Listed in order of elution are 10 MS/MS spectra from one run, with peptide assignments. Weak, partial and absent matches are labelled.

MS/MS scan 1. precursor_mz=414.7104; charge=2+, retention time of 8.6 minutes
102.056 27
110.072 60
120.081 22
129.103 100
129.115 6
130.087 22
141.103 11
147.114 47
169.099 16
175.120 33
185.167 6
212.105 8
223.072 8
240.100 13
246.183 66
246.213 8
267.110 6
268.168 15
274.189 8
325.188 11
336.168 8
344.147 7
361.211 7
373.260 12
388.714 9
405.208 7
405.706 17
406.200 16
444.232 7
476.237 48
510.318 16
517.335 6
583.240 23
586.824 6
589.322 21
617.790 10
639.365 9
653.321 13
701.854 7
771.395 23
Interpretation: GE[-18.0106]AIDDVK
How sure: 0.85
Other possibilities: anything else (0.15)
Error: +4.5 ppm
Fragment assignments: [(129.103, "y1-H2O"), (130.087, "y1-NH3"), (147.114, "y1"), (212.105, "a3"), (240.100, "b3"), (246.183, "y2"), (344.147, "int(IDD)"), (361.211, "y3"), (405.706, "precursor-H2O(2+)"), (406.200, "precursor-NH3(2+)"), (476.237, "y4"), (583.240, "b6"), (589.322, "y5"), (771.395, "y7")]

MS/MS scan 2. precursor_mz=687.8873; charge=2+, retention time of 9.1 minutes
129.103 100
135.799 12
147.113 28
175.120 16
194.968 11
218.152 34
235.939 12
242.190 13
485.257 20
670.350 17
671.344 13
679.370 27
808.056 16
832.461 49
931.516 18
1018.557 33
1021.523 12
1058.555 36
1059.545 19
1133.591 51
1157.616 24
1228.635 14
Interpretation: KLDSVGNTTAAVAK
How sure: 0.99
Error: +6.3 ppm
Cleavage: one end was not made by the enzyme
Fragment assignments: [(129.103, "y1-H2O"), (147.113, "y1"), (218.152, "y2"), (242.190, "b2"), (485.257, "b10-H2O(2+)"), (679.370, "precursor-NH3(2+)"), (832.461, "y9"), (931.516, "y10"), (1018.557, "y11"), (1058.555, "b11"), (1133.591, "y12"), (1157.616, "b12"), (1228.635, "b13")]

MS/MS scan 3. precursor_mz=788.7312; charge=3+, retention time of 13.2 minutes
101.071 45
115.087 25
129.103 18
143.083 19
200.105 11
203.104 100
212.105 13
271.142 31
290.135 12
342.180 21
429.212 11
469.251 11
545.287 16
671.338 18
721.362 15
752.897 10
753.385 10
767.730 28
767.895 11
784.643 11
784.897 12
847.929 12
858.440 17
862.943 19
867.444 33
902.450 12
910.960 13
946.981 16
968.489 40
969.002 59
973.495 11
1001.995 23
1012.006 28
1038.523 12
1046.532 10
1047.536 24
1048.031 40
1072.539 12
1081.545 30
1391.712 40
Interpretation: AAQASPNPVHPAPSRPDPGNISPS
How sure: 0.90
Error: +4.2 ppm
Cleavage: one end was not made by the enzyme
Fragment assignments: [(101.071, "immonium Q"), (115.087, "a2"), (143.083, "b2"), (200.105, "int(AQ)"), (203.104, "y2"), (212.105, "int(PN)"), (271.142, "b3"), (290.135, "y3"), (342.180, "b4"), (429.212, "b5"), (545.287, "int(PNPVH)"), (671.338, "y7"), (862.943, "y17(2+)"), (910.960, "y18-H2O(2+)"), (968.489, "y19(2+)"), (973.495, "b10"), (1012.006, "y20(2+)"), (1038.523, "y21-H2O(2+)"), (1047.536, "y21(2+)"), (1048.031, "y21(2+) 13C"), (1072.539, "b22-H2O(2+)"), (1081.545, "b22(2+)"), (1391.712, "y14")]

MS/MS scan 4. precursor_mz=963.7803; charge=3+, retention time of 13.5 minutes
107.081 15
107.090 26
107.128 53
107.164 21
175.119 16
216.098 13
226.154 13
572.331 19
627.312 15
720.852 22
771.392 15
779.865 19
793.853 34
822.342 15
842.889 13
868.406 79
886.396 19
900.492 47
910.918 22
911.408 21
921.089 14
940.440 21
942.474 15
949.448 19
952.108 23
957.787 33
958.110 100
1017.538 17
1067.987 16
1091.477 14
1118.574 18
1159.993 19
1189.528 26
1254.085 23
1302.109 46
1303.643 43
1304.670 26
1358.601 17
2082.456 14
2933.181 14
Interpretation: AGSAPKDQAQDQETHGGATSSAAEHFLR plus a sodium ion in place of a proton (+21.982 Da), site not determined
How sure: 0.40
Other possibilities: anything else (0.60)
Fragment assignments: [(175.119, "y1"), (216.098, "b3"), (226.154, "int(PK)"), (572.331, "y4"), (627.312, "b7"), (720.852, "y14(2+)"), (771.392, "y15(2+)"), (793.853, "b15(2+)"), (822.342, "b16(2+)"), (886.396, "b18(2+)"), (910.918, "y17(2+)"), (921.089, "y26(3+)"), (957.787, "precursor-H2O(3+)"), (958.110, "precursor-NH3(3+)"), (1067.987, "y20(2+)"), (1118.574, "y10"), (1189.528, "y22(2+)"), (1302.109, "y24(2+)"), (1303.643, "y13")]

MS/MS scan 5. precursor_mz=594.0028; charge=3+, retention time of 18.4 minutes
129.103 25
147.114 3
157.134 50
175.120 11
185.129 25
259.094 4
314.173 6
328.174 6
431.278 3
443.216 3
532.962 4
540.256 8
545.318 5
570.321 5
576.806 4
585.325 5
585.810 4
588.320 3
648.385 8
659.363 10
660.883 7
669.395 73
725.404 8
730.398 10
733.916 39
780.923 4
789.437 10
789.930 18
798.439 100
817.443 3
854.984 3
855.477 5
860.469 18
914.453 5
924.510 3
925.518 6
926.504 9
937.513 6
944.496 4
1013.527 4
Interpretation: TVDRIGGREPIPVDVR as its M+1 isotope
How sure: 0.40
Other possibilities: TTTIRRYTQTLNPSK (0.10); anything else (0.50)
Different peptides fit this precursor.
Fragment assignments (first sequence): [(175.120, "y1"), (585.325, "b5"), (780.923, "y14-H2O(2+)"), (789.930, "y14(2+)"), (855.477, "b8"), (924.510, "y8"), (925.518, "y8 13C")]

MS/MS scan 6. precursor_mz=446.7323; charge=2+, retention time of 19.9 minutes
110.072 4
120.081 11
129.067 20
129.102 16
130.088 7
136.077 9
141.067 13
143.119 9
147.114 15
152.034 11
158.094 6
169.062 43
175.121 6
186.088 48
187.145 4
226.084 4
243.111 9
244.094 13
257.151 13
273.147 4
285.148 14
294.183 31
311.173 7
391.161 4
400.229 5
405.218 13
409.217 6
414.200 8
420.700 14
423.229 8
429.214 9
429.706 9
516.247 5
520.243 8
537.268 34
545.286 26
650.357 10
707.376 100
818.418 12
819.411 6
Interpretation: GQGINEFK
How sure: 0.99
Error: +5.6 ppm
Cleavage: one end was not made by the enzyme
Fragment assignments: [(120.081, "immonium F"), (129.102, "y1-H2O"), (130.088, "y1-NH3"), (147.114, "y1"), (158.094, "a2"), (169.062, "b2-NH3"), (186.088, "b2"), (226.084, "b3-NH3"), (243.111, "b3"), (244.094, "int(NE)"), (294.183, "y2"), (391.161, "int(NEF)"), (405.218, "y3-H2O"), (409.217, "y7-H2O(2+)"), (414.200, "int(GINE)"), (423.229, "y3"), (520.243, "y4-NH3"), (537.268, "y4"), (650.357, "y5"), (707.376, "y6"), (818.418, "y7-NH3")]

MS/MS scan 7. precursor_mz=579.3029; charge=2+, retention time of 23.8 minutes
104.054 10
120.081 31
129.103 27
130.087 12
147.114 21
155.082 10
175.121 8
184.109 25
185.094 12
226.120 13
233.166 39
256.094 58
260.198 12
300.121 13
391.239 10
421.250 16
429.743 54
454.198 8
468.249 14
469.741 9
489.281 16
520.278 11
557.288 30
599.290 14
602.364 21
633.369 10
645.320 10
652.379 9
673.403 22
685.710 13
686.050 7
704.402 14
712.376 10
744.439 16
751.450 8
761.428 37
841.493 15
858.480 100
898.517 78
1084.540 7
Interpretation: T[-18.0106]TDPGALEMLK
How sure: 0.45
Other possibilities: TT[-18.0106]DPGALEMLK (0.40); TTD[-18.0106]PGALEMLK (0.05)
The fragments leave the site open.
Fragment assignments (first sequence): [(104.054, "immonium M"), (129.103, "y1-H2O"), (130.087, "y1-NH3"), (147.114, "y1"), (185.094, "b2"), (226.120, "int(PGA)"), (260.198, "y2"), (300.121, "b3"), (391.239, "y3"), (429.743, "y8(2+)"), (454.198, "b5"), (468.249, "int(PGALE)"), (520.278, "y4"), (599.290, "int(PGALEM)"), (633.369, "y5"), (704.402, "y6"), (761.428, "y7"), (858.480, "y8")]

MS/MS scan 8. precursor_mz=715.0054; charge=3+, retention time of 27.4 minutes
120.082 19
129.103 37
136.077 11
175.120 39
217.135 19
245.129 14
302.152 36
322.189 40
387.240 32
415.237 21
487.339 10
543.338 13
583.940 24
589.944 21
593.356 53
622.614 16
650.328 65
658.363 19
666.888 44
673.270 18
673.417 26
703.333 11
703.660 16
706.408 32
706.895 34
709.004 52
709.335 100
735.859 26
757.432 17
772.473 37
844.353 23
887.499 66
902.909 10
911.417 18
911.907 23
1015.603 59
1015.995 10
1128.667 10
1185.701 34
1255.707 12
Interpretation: no confident match

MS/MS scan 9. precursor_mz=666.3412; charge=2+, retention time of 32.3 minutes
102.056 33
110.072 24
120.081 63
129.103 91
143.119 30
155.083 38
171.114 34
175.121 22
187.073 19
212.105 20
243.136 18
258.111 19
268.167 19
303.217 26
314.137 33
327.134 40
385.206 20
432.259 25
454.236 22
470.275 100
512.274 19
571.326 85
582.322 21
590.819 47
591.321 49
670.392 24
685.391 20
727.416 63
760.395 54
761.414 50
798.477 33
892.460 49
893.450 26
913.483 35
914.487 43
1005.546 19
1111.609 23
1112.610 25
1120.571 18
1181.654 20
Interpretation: PNDLMTLDKER
How sure: 0.99
Error: +9.6 ppm
Cleavage: one end was not made by the enzyme
Fragment assignments: [(102.056, "immonium E"), (175.121, "y1"), (212.105, "b2"), (327.134, "b3"), (432.259, "y3"), (761.414, "y6"), (892.460, "y7"), (1005.546, "y8"), (1120.571, "y9")]

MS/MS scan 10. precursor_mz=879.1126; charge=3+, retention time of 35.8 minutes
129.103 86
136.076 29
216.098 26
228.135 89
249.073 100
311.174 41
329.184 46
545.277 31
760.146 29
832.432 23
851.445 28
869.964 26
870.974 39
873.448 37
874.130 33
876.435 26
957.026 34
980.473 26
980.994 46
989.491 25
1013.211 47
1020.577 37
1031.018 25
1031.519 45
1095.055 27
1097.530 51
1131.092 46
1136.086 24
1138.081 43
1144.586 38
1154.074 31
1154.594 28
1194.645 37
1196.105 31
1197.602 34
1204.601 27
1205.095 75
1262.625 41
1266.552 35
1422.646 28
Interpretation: INTLTDQVSKLGVWDRW[+31.9898]GSVVDD
How sure: 0.20
Other possibilities: INTLTDQVSKLGVW[+31.9898]DRWGSVVDD (0.15); anything else (0.65)
The fragments leave the site open.
Fragment assignments (first sequence): [(228.135, "b2"), (249.073, "y2"), (311.174, "b3-H2O"), (329.184, "b3"), (989.491, "y17(2+)"), (1095.055, "b19(2+)"), (1097.530, "y19(2+)"), (1136.086, "b20-NH3(2+)"), (1144.586, "b20(2+)"), (1154.074, "y20(2+)"), (1204.601, "y21(2+)"), (1205.095, "y21(2+) 13C"), (1266.552, "y10"), (1422.646, "y12")]

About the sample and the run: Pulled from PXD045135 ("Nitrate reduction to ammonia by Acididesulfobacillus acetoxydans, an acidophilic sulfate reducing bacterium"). The specimen is from Acididesulfobacillus acetoxydans. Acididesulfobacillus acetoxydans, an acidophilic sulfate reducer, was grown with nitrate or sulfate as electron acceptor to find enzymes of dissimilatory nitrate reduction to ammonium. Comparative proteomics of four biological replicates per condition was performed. The sample: strain: DSM 29876; material: cells; medium: anoxic basal medium with glycerol and yeast extract; time: mid-exponential phase; treatment: sulfate as electron acceptor (20 mM sulfate). Digestion enzyme: trypsin. Instrument: Orbitrap Exploris 480; fragmentation: HCD.